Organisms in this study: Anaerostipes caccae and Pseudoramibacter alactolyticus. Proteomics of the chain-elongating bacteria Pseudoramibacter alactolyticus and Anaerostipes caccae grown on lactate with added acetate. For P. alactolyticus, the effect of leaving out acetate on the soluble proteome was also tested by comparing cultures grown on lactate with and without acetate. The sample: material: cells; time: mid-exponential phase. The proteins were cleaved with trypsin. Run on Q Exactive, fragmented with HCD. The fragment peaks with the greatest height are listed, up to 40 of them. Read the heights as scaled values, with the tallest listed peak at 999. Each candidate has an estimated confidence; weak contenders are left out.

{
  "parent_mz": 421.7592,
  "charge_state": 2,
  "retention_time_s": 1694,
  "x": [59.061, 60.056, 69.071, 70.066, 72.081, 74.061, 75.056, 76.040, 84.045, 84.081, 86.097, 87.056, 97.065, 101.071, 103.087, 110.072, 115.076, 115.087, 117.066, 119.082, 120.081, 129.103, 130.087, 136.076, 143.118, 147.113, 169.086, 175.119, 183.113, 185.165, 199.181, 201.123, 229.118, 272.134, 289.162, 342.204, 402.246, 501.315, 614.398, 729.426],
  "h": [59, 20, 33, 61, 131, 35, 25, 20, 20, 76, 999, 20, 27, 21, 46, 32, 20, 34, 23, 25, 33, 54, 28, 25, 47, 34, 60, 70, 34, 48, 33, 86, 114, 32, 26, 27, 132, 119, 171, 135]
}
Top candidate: IDLVINR
How sure: 99%
Modified residues: none | Molecular formula: C37H67N11O11 | Explained intensity: 68% | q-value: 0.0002 | Order not shown by the fragments: none
Identified fragments:
mz,ion
72.081,immonium V
86.097,immonium L/I
87.056,immonium N
175.119,y(1)
201.123,a(2)
229.118,b(2)
272.134,y(2)-17
289.162,y(2)
342.204,b(3)
402.246,y(3)
501.315,y(4)
614.398,y(5)
729.426,y(6)